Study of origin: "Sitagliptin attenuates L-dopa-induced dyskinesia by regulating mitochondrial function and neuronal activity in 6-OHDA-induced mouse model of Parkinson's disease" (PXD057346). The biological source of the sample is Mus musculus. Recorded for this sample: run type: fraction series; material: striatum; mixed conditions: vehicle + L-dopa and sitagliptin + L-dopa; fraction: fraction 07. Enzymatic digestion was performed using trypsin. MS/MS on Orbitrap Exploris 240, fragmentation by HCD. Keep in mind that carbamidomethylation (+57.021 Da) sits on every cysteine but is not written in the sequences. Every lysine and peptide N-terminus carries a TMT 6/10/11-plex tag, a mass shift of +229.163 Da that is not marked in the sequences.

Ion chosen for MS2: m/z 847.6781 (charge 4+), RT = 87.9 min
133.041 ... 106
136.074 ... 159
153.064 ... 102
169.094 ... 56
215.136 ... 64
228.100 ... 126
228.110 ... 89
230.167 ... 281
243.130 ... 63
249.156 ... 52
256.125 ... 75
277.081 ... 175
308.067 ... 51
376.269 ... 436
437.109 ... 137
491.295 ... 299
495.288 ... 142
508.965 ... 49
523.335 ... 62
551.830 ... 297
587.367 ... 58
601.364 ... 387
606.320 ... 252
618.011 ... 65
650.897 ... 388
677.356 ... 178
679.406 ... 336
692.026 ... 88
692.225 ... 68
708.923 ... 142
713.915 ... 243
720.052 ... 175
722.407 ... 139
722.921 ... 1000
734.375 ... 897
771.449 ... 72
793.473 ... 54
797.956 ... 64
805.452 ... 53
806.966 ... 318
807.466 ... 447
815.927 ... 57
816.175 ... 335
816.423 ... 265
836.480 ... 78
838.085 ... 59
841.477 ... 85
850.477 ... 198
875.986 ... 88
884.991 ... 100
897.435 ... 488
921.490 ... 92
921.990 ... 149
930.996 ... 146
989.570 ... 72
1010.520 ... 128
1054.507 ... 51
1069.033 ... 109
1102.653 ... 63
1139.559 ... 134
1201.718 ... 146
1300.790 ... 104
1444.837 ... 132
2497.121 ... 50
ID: CKLELVVGSPASCM(ox)ELELYGADDK, probability 0.99
Formula: C138[13C]12H246N31[15N]3O47S3; Mass error: -16.1 ppm; Matched intensity: 77%; Bonds covered: 17 of 23; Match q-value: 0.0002; Taxon: Mus musculus; Observed mass: 3386.683 Da; Residues whose order the peaks leave open: C1-E4, C13-L16
Assignments: 376.269 -> y1+ | 491.295 -> y2+ | 606.320 -> y3+ | 677.356 -> y4+ | 734.375 -> y5+ | 897.435 -> y6+ | 1010.520 -> y7+ | 1139.559 -> y8+ | 989.570 -> b4+ | 495.288 -> b4++ | 1102.653 -> b5+ | 551.830 -> b5++ | 1201.718 -> b6+ | 601.364 -> b6++ | 1300.790 -> b7+ | 650.897 -> b7++ | 679.406 -> b8++ | 1444.837 -> b9+ | 722.921 -> b9++ | 771.449 -> b10++ | 806.966 -> b11++ | 850.477 -> b12++ | 713.915 -> b9-H2O++ | 797.956 -> b11-H2O++ | 841.477 -> b12-H2O++ | 921.490 -> b13-H2O++ | 921.990 -> b13-NH3++ | 169.094 -> internal PA | 215.136 -> internal LE-CO | 243.130 -> internal LE | 256.125 -> internal SPA | 277.081 -> internal M(ox)E | 308.067 -> internal CM(ox) | 437.109 -> internal CM(ox)E | 692.225 -> internal PASCM(ox)E | 133.041 -> C(cam) immonium | 136.074 -> Y immonium | 230.167 -> cleaved tag | 807.466 -> b11++ 13C